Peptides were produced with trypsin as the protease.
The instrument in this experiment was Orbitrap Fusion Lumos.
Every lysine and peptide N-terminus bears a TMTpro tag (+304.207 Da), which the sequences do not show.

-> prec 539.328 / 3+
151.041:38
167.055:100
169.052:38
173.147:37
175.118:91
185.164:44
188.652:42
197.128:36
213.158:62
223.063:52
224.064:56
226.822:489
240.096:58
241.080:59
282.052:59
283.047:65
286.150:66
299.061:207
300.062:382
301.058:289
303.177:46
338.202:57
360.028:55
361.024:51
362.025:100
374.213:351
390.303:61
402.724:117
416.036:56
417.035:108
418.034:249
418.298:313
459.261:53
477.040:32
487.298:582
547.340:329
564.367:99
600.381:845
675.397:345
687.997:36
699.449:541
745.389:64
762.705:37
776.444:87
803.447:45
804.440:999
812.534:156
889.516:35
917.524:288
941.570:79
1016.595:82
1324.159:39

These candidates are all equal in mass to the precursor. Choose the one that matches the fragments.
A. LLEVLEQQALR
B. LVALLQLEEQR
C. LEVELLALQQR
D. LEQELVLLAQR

D
Match counts for b and y ions: 3 for A, 3 for B, 4 for C and 14 for D.

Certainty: 99%
Annotated peaks: y1 (175.118) | y2 (303.177) | y3 (374.213) | y4 (487.298) | y5 (600.381) | y6 (699.449) | y7 (812.534) | y8 (941.570) | b1 (418.298) | b2 (547.340) | b3 (675.397) | b4 (804.440) | b5 (917.524) | b6 (1016.595) | y2-NH3 (286.150) | a1 (390.303) | a4 (776.444) | LV-CO internal (185.164) | LV internal (213.158)